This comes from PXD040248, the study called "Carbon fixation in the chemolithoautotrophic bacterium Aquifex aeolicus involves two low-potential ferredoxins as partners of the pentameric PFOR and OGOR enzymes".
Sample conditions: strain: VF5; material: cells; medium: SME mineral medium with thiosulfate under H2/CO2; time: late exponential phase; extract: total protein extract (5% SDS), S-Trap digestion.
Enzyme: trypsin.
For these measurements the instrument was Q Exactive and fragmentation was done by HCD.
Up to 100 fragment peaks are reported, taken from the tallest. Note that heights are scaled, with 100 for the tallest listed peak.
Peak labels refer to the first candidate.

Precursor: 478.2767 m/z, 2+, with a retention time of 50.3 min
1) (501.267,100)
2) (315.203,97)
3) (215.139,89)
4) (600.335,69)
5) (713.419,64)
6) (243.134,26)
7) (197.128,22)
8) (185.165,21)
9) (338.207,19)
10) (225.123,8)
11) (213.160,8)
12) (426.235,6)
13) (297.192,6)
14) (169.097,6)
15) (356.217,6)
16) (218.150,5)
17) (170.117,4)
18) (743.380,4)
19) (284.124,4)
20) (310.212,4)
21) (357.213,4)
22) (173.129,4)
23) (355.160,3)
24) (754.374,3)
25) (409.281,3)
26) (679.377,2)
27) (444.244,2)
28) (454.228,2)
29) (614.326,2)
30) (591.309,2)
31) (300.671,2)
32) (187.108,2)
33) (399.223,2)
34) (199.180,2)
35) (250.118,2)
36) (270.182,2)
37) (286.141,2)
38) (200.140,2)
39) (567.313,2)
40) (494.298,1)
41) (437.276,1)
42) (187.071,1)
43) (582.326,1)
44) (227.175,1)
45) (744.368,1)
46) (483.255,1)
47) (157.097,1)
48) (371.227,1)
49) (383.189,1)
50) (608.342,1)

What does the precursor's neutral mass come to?
It comes to 954.539 Da, via (m/z − 1.00728) × 2.

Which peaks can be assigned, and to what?
ion	m/z
internal VG	157.097
internal PA	169.097
internal LV-CO	185.165
internal GE	187.071
internal IL-CO	199.180
y2-H2O	200.140
internal LV	213.160
a2	215.139
y2	218.150
b2-H2O	225.123
internal IL	227.175
b2	243.134
internal LVG	270.182
internal GEP	284.124
internal VGE	286.141
y3-H2O	297.192
y6++	300.671
y3	315.203
b3-H2O	338.207
internal GEPA	355.160
b3	356.217
y7++	357.213
internal LVGE	399.223
y4-H2O	426.235
b4-H2O	437.276
y4	444.244
y5-H2O	483.255
b5-H2O	494.298
y5	501.267
y6-H2O	582.326
y6	600.335
y7	713.419

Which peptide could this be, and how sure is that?
EILVGEPAK
ID confidence: very strong
Alternative assignments: none in contention

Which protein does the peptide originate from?
Chaperone protein DnaK (dnaK, O67118), residues 51 to 59.

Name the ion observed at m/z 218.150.
That peak, m/z 218.150, is y2: the last 2 residues (AK), charge 1+.

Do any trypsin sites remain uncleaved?
No site was missed.